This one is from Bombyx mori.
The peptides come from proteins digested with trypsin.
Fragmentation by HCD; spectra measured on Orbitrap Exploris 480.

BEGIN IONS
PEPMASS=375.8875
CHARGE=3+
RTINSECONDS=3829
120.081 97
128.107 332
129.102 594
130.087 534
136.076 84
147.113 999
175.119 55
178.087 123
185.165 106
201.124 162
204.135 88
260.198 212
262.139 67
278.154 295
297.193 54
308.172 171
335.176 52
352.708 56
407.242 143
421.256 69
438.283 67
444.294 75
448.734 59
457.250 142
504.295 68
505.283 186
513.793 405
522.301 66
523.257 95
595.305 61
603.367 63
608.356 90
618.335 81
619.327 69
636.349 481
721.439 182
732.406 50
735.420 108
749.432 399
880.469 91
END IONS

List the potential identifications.
VIH(+57.02)LTNLMK, very likely, 90%

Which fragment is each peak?
y1-H2O = 129.102, y1-NH3 = 130.087, y1 = 147.113, a2 = 185.165, y2 = 278.154, int. IH(+57.02) = 308.172, b3 = 407.242, int. IH(+57.02)L = 421.256, y7-NH3++ = 448.734, y7++ = 457.250, y4 = 505.283, y8++ = 513.793, b5-H2O = 603.367, b6 = 735.420